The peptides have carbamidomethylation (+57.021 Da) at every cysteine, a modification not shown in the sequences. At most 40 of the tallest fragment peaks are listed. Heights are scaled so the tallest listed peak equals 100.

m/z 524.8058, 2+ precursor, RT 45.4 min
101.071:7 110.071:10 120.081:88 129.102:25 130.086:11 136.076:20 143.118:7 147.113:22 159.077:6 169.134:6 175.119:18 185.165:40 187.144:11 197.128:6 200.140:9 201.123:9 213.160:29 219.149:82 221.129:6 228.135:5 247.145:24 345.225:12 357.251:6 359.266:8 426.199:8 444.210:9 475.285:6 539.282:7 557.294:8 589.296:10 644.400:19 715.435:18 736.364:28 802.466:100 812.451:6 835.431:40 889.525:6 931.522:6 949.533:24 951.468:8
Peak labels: 147.113 [y1 +K] | 359.266 [y3 +LV] | 644.400 [y6 +GLD] | 715.435 [y7 +A] | 802.466 [y8 +S] | 949.533 [y9 +F] | 247.145 [b2 +VF] | 129.102 [y1-H2O] | 130.086 [y1-NH3] | 931.522 [y9-H2O] | 219.149 [a2] | 159.077 [SA internal] | 185.165 [LV-CO internal] | 213.160 [LV internal] | 120.081 [F immonium]
Top candidate: VFSAGLDLVK
Confidence in the match: confident
Competing matches: none
Chemical formula: C49H81N11O14 | Monoisotopic mass: 1047.5964 Da | Precursor error: +0.6 ppm | Intensity explained: 65% | Backbone bonds with an ion: 6 of 9 | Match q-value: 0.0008

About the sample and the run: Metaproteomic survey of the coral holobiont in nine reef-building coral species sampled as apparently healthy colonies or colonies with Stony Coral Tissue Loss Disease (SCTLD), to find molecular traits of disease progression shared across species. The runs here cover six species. Experimental condition: organism: Meandrina meandrites; material: coral nubbin (tissue with skeleton). Protease: trypsin. Instrument | Orbitrap Fusion Lumos.